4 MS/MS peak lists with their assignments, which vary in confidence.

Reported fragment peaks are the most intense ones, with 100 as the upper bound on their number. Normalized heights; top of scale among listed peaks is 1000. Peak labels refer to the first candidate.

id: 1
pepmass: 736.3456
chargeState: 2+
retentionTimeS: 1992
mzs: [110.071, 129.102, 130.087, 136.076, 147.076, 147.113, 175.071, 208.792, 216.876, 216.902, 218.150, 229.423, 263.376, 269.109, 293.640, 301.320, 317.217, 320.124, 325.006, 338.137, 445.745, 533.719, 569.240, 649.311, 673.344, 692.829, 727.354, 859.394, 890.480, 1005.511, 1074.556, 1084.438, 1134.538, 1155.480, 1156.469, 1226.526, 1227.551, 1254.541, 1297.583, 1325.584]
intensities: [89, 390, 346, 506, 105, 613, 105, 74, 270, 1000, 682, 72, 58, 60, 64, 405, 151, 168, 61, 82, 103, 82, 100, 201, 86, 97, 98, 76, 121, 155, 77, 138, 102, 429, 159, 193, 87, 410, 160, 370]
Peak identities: 147.113 -> y1, 218.150 -> y2, 317.217 -> y3, 890.480 -> y9, 445.745 -> y9^2, 1005.511 -> y10, 1134.538 -> y11, 649.311 -> y12^2, 692.829 -> y13^2, 175.071 -> b2, 338.137 -> b3, 1084.438 -> b10, 1155.480 -> b11, 1254.541 -> b12, 1325.584 -> b13, 129.102 -> y1-18, 130.087 -> y1-17, 320.124 -> b3-18, 533.719 -> b10-18^2, 569.240 -> b11-18^2, 147.076 -> a2, 1297.583 -> a13, 136.076 -> immonium Y
Putative peptide: SSYEDMGRSAAVAK
How sure: 0.99
Precursor error: -0.4 ppm; Specificity: one end was not made by the enzyme

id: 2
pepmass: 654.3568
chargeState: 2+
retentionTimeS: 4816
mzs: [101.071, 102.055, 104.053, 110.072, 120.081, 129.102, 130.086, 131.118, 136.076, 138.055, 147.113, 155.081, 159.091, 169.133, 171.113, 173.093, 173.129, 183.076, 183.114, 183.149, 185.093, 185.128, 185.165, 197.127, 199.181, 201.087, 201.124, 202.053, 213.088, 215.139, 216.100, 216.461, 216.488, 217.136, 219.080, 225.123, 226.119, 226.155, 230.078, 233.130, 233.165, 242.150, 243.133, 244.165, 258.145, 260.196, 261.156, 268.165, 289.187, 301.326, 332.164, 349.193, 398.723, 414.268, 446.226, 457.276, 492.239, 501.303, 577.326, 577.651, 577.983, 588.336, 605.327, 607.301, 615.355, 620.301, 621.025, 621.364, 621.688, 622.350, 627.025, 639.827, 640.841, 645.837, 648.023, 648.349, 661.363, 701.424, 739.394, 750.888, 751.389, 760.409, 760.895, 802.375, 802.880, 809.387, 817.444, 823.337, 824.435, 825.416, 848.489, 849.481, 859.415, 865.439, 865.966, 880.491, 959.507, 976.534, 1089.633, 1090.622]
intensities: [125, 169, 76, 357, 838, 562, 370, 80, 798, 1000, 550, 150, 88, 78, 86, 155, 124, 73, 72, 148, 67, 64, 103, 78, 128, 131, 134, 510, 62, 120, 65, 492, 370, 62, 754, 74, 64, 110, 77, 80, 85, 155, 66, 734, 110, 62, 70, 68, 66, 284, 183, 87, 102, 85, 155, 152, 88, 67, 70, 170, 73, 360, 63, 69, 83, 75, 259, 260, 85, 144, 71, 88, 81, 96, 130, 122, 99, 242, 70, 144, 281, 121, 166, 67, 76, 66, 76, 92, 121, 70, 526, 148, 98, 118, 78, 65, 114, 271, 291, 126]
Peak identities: 147.113 -> y1, 244.165 -> y2, 414.268 -> y4, 501.303 -> y5, 588.336 -> y6, 701.424 -> y7, 848.489 -> y8, 976.534 -> y9, 1089.633 -> y10, 219.080 -> b2, 332.164 -> b3, 129.102 -> y1-18, 130.086 -> y1-17, 226.155 -> y2-18, 959.507 -> y9-17, 155.081 -> b2-64, 268.165 -> b3-64, 645.837 -> prec-17^2, 258.145 -> internal SGL, 101.071 -> immonium Q, 104.053 -> immonium M, 120.081 -> immonium F
Putative peptide: AM(ox)LQFISSGLPK
How sure: 0.99
Precursor error: +2.7 ppm; Specificity: one end was not made by the enzyme

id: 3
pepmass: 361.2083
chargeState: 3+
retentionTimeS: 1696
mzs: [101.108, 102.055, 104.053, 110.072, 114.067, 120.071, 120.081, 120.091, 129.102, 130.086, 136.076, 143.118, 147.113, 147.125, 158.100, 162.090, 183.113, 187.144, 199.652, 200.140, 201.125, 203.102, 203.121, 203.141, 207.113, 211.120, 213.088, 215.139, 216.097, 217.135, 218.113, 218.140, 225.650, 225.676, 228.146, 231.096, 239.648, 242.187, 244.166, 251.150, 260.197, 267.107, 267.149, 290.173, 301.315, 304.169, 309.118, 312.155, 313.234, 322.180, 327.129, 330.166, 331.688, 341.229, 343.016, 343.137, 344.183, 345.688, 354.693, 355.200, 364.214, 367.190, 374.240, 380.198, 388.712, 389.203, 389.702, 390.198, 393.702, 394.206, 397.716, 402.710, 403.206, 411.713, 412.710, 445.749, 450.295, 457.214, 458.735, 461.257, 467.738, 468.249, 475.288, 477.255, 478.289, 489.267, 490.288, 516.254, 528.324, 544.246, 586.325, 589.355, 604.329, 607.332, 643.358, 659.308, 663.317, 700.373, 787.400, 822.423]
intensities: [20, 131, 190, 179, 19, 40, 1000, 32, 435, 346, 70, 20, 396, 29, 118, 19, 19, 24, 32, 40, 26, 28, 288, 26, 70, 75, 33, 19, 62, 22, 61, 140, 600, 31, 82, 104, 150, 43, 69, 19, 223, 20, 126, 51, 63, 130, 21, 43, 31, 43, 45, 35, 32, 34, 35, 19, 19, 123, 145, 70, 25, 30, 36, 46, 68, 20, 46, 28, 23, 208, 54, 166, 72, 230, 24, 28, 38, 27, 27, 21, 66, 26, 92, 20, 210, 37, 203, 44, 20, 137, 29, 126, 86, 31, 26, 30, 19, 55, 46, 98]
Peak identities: 147.113 -> y1, 260.197 -> y2, 374.240 -> y3, 475.288 -> y4, 604.329 -> y5, 228.146 -> b2, 341.229 -> b3, 478.289 -> b4, 239.648 -> b4^2, 607.332 -> b5, 304.169 -> b5^2, 354.693 -> b6^2, 822.423 -> b7, 411.713 -> b7^2, 129.102 -> y1-18, 130.086 -> y1-17, 242.187 -> y2-18, 586.325 -> y5-18, 211.120 -> b2-17, 461.257 -> b4-17, 345.688 -> b6-18^2, 402.710 -> b7-18^2, 313.234 -> a3, 450.295 -> a4, 101.108 -> immonium K, 102.055 -> immonium E, 110.072 -> immonium H
Putative peptide: ARIHETNLK
How sure: 0.99
Precursor error: -0.8 ppm; Specificity: one end was not made by the enzyme

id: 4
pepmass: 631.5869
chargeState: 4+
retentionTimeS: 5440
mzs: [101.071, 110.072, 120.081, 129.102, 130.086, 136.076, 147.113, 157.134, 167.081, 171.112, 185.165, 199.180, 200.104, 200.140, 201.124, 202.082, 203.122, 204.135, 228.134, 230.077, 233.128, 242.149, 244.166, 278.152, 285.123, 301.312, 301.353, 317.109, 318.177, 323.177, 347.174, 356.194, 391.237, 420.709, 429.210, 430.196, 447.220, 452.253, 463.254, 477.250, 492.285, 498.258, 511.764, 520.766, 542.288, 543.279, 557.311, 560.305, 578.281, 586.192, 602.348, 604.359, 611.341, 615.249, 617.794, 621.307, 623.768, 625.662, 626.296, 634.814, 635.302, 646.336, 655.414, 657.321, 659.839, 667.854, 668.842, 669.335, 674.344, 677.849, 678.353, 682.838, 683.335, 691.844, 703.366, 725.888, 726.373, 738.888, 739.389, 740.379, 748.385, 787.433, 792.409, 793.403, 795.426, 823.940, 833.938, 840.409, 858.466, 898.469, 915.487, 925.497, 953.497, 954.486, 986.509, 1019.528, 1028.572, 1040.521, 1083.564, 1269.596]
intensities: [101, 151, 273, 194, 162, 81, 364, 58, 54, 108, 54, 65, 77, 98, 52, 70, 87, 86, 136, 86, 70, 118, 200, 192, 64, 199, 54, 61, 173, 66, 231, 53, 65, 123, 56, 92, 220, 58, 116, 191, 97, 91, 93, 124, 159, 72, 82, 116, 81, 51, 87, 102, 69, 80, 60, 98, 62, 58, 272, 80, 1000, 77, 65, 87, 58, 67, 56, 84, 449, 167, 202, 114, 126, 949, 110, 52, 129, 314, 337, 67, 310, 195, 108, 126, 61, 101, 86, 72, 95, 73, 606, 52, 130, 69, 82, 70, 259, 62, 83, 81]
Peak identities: 147.113 -> y1, 204.135 -> y2, 318.177 -> y3, 447.220 -> y4, 560.305 -> y5, 674.344 -> y6, 787.433 -> y7, 858.466 -> y8, 915.487 -> y9, 1028.572 -> y10, 498.258 -> b4, 611.341 -> b5, 726.373 -> b6, 840.409 -> b7, 420.709 -> b7^2, 953.497 -> b8, 477.250 -> b8^2, 1040.521 -> b9, 520.766 -> b9^2, 578.281 -> b10^2, 1269.596 -> b11, 635.302 -> b11^2, 691.844 -> b12^2, 748.385 -> b13^2, 925.497 -> b17^2, 129.102 -> y1-18, 130.086 -> y1-17, 429.210 -> y4-18, 430.196 -> y4-17, 542.288 -> y5-18, 543.279 -> y5-17, 657.321 -> y6-17, 898.469 -> y9-17, 511.764 -> b9-18^2, 626.296 -> b11-18^2, 682.838 -> b12-18^2, 683.335 -> b12-17^2, 171.112 -> internal IG, 200.140 -> internal NI-28, 201.124 -> internal IS, 202.082 -> internal DN-28, 228.134 -> internal NI, 230.077 -> internal DN, 242.149 -> internal IGA, 317.109 -> internal SN(deam)N, 356.194 -> internal GAIN, 110.072 -> immonium H, 120.081 -> immonium F
Putative peptide: FRGHLDNISN(deam)NLLIGAINIENGK
How sure: 0.80
Next best: FRGHLDNISNN(deam)LLIGAINIENGK (0.15)

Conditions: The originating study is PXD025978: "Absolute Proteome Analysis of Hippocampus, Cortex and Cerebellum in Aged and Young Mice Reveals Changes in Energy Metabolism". Organism: Mus musculus. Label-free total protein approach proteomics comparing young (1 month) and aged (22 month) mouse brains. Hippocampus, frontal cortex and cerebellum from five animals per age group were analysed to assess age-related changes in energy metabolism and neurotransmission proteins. Sample conditions: strain: C57BL/10J; extract: SDS lysate, MED FASP LysC and trypsin digest. Cleavage enzyme: trypsin. Instrument used: Q Exactive HF. Fragmentation used: HCD.